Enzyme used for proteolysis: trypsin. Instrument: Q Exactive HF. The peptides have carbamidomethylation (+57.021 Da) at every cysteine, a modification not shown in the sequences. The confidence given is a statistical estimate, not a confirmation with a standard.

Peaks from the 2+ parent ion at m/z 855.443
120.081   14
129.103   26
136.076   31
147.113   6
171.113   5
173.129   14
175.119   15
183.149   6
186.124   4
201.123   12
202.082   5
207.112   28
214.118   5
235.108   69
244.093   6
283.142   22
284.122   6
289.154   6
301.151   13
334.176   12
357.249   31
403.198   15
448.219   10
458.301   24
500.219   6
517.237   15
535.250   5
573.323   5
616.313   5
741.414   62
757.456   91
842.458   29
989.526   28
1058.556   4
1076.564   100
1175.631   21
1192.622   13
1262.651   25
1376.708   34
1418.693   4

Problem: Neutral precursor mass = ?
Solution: Take the m/z, subtract 1.00728, multiply what remains by 2, and you get 1708.871 Da.

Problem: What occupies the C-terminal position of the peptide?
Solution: K = lysine.

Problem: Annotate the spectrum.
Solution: 147.113 -> y1 +K, 357.249 -> y3 +PL, 458.301 -> y4 +T, 573.323 -> y5 +D, 741.414 -> y7 +PA, 842.458 -> y8 +T, 989.526 -> y9 +F, 1076.564 -> y10 +S, 1175.631 -> y11 +V, 1262.651 -> y12 +S, 1376.708 -> y13 +N, 235.108 -> b2 +YA, 334.176 -> b3 +V, 448.219 -> b4 +N, 535.250 -> b5 +S, 129.103 -> y1-H2O, 1058.556 -> y10-H2O, 517.237 -> b5-H2O, 616.313 -> b6-H2O, 207.112 -> a2, 171.113 -> int AV, 186.124 -> int VN-CO, 202.082 -> int NS, 214.118 -> int VN, 283.142 -> int VNS-H2O, 284.122 -> int PAD, 301.151 -> int VNS, 120.081 -> imm F, 136.076 -> imm Y

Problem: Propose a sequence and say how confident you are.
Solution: YAVNSVSFTPADTPLK
Match confidence: 99%

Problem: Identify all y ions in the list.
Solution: y1, y3, y4, y5, y7, y8, y9, y10, y11, y12 and y13.

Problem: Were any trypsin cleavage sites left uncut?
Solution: Missed cleavages: none.

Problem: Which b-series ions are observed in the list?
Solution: b2, b3, b4 and b5.